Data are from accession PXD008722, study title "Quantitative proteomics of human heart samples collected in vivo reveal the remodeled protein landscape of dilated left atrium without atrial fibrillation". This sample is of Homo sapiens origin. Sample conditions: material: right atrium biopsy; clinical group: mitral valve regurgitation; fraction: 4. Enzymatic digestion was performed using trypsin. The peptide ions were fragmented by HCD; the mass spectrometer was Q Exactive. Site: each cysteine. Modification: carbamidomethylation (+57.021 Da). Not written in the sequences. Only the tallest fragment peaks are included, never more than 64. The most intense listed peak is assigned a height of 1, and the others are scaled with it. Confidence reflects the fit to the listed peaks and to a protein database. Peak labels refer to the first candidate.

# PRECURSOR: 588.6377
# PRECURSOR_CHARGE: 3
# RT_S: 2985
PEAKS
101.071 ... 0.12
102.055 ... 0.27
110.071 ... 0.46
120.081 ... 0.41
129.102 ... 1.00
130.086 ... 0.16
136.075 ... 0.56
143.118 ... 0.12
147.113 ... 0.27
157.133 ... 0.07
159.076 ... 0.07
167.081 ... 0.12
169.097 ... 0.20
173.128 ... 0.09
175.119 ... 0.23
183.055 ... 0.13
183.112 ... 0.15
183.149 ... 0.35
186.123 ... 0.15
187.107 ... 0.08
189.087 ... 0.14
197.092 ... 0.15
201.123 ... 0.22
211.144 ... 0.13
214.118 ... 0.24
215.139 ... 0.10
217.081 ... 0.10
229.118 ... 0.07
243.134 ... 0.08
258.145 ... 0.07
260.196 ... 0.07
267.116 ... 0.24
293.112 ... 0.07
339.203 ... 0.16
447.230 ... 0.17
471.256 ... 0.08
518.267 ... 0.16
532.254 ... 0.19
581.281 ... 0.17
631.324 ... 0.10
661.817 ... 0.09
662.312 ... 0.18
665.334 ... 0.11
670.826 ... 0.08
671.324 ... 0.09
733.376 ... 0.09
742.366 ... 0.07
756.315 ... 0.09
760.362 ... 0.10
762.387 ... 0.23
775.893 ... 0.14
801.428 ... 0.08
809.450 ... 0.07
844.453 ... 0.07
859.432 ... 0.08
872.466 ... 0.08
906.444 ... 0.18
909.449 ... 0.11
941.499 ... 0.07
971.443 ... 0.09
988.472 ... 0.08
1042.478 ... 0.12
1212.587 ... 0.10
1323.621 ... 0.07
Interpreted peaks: y1 at 147.11 | y5 at 756.32 | y7 at 971.44 | y8 at 1042.48 | y10 at 1212.59 | y11^2 at 670.83 | y13^2 at 775.89 | b2 at 214.12 | y1-18 at 129.10 | y1-17 at 130.09 | y2-18 at 258.15 | y11-17 at 1323.62 | y11-18^2 at 661.82 | y11-17^2 at 662.31 | b2-17 at 197.09 | a2 at 186.12 | int PIQ at 339.20 | Imm-Q at 101.07 | Imm-E at 102.06 | Imm-Y at 136.08 | y11^2 isotope at 671.32
Possible sequences:
1) VNPIQGLASKW[+15.9949]DYEK [likely, 70%]